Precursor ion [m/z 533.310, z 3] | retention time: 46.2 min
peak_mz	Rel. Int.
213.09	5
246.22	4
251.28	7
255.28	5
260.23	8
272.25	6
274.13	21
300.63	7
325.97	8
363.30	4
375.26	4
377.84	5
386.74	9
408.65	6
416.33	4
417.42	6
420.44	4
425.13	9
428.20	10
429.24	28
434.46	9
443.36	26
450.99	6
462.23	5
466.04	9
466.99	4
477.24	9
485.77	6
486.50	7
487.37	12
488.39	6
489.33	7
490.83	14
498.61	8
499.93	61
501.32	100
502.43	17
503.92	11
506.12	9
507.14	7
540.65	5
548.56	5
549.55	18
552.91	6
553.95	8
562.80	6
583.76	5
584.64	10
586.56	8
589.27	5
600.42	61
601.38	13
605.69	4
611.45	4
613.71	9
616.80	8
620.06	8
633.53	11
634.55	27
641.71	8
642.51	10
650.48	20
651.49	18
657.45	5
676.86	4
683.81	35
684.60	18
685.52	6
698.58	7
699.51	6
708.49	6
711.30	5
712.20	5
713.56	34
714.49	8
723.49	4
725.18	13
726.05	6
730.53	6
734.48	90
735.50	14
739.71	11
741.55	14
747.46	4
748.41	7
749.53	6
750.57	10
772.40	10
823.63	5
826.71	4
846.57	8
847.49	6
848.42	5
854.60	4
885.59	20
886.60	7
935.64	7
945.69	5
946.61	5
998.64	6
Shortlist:
#1 TQKLDADLLVPASVK 99%
Monoisotopic mass: 1596.9087 Da | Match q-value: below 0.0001 | Protein match: PH-interacting protein (PHIP, Q8WWQ0) | Residues: 1722-1736 | Taxon: Homo sapiens | Observed mass: 1596.908 Da | Order taken from the database: T1-D5, P11-A12, V14-K15
Ion assignments: 246.22: y2, 501.32: y5, 600.42: y6, 713.56: y7, 826.71: y8, 586.56: b5, 657.45: b6, 772.40: b7, 386.74: b7^2, 885.59: b8, 998.64: b9, 549.55: b10^2, 633.53: b12^2, 434.46: b8-18^2, 490.83: b9-18^2, 443.36: b8^2 or a4, 499.93: b9^2 or y14^3, 502.43: y5 13C, 601.38: y6 13C, 714.49: y7 13C, 886.60: b8 13C

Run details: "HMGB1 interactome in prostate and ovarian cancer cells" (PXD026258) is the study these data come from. Species of origin: Homo sapiens. Protease used: trypsin. Acquisition details: instrument LTQ Orbitrap Velos, fragmentation CID. Fragment m/z values are accurate only to about 0.5.